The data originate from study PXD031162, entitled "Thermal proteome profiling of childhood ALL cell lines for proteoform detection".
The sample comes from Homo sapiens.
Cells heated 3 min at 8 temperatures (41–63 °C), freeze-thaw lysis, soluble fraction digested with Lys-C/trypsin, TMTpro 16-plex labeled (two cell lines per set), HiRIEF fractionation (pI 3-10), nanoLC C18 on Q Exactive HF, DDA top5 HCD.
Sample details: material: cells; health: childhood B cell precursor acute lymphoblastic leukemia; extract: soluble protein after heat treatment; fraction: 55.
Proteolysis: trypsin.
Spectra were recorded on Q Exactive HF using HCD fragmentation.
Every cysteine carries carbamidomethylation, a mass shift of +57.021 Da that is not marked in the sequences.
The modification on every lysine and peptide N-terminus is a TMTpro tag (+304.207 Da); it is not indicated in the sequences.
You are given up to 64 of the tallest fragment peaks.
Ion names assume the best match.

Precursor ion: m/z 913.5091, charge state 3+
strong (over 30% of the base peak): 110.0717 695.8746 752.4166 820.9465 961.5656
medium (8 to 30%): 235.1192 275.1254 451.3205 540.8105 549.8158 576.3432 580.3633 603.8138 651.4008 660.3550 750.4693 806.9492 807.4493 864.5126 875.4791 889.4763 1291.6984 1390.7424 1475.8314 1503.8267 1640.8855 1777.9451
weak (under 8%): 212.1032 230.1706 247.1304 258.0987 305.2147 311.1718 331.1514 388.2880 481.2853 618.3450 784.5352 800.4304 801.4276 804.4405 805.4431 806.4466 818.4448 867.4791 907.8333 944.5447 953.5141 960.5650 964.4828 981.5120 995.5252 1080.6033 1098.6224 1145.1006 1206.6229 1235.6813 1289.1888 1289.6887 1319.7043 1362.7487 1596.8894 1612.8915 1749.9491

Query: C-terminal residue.
K = lysine.

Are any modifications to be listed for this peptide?
None.

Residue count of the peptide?
19 amino acid residues.

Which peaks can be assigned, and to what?
y1 (451.3205); y2 (580.3633); y3 (651.4008); y4 (750.4693); y5 (864.5126); y6 (961.5656); y6^2 (481.2853); y7 (1098.6224); y7^2 (549.8158); y8 (1235.6813); y8^2 (618.3450); b2 (576.3432); b4 (818.4448); b5 (981.5120); b8 (1206.6229); b8^2 (603.8138); b9 (1319.7043); b9^2 (660.3550); b10 (1390.7424); b10^2 (695.8746); b11 (1503.8267); b11^2 (752.4166); b12 (1640.8855); b12^2 (820.9465); b13 (1777.9451); b13^2 (889.4763); y6-17 (944.5447); y7-18^2 (540.8105); b4-18 (800.4304); b5-17 (964.4828); a5 (953.5141); a10 (1362.7487); a11 (1475.8314); a12 (1612.8915); a13 (1749.9491); precursor-17^3 (907.8333); internal-PN (212.1032); internal-HP (235.1192); internal-HH-28 (247.1304); internal-HH (275.1254); internal-PNV (311.1718); immonium H (110.0717); whole tag (305.2147)

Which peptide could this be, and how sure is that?
  RDQNYPGAIAIHHPNVAEK | confident

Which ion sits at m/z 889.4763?
The peak at m/z 889.4763 comes from b13^2, that is, the first 13 residues (RDQNYPGAIAIHH), charge 2+.

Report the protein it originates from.
Protease 1 (P15636, Achromobacter lyticus), residues 342 to 360.

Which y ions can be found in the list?
y1, y2, y3, y4, y5, y6, y7 and y8.

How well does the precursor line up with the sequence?
Using the theoretical m/z of 913.5043, one obtains an error of +5.3 ppm.